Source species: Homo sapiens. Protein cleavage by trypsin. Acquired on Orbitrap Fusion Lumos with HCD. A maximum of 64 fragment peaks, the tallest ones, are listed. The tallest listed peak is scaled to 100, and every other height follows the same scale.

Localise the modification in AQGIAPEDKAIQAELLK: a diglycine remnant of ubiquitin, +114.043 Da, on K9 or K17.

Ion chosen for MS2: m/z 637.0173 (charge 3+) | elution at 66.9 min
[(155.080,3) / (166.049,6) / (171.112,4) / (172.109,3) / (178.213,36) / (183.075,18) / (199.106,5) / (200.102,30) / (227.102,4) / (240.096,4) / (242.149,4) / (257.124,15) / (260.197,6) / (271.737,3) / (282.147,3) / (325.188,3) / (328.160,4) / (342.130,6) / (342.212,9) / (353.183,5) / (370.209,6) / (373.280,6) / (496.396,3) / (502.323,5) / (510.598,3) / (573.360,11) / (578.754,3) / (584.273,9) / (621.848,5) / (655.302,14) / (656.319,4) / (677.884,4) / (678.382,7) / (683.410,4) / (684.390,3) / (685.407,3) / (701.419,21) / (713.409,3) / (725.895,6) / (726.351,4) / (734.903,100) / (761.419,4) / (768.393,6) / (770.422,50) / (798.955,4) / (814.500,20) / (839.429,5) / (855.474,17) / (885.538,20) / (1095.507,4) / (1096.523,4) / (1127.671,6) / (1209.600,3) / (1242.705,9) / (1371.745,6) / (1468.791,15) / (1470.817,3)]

Looking at y(6) at 701.419, y(7) at 814.500 and y(8) at 885.538, the match is with K9, not with K17. AQGIAPEDK(+114.04)AIQAELLK, modified at K9.

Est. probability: 0.99
Interpreted peaks:
mz,ion
171.11,int GI
172.11,a(2)
183.08,b(2)-NH3
199.11,int PE-CO
200.10,b(2)
227.10,int PE
240.10,b(3)-NH3
242.15,int IQ
257.12,b(3)
260.20,y(2)
342.13,int PED
342.21,y(6)-H2O++
353.18,b(4)-NH3
370.21,b(4)
373.28,y(3)
502.32,y(4)
573.36,y(5)
621.85,y(10)++
655.30,int PEDK(+114.04)A
683.41,y(6)-H2O
684.39,y(6)-NH3
701.42,y(6)
725.90,y(12)-H2O++
734.90,y(12)++
761.42,y(13)-H2O++
768.39,int PEDK(+114.04)AI
770.42,y(13)++
814.50,y(7)
855.47,y(15)++
885.54,y(8)
1127.67,y(9)
1242.71,y(10)
1371.75,y(11)
1468.79,y(12)